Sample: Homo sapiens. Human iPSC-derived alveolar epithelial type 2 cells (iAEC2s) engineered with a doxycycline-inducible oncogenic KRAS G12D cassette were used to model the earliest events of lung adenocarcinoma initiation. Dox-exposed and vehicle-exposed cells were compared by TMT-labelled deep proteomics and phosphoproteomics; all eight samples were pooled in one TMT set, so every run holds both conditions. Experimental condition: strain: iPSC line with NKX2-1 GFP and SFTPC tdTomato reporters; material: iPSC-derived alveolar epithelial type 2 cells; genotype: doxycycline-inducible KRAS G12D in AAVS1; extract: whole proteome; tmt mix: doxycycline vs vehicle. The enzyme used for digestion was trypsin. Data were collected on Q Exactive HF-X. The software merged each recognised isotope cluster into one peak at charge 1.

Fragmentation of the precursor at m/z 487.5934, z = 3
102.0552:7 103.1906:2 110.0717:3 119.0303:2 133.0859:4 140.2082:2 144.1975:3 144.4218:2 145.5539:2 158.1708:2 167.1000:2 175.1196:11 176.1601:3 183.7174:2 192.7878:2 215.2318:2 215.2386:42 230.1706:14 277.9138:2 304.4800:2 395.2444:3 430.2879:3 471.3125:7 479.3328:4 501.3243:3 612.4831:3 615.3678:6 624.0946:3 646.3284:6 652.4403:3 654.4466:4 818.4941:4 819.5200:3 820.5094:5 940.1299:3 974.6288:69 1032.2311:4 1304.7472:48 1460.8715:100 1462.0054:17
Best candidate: (tmt)-SLANAESQQQR (prob. 90%)
Modifications: a TMT 6/10/11-plex tag on the N-terminus | Precursor error: +0.1 ppm | Explained intensity: 12% | Backbone bonds with an ion: 5 of 10 | Protein: GPN-loop GTPase 1 (GPN1, Q9HCN4) | Position in protein: 279-289 | Taxon: Homo sapiens | Neutral mass: 1459.758 Da
Annotation:
175.1196: y1
646.3284: y5
430.2879: b2
501.3243: b3
615.3678: b4
102.0552: immonium E
230.1706: tag ion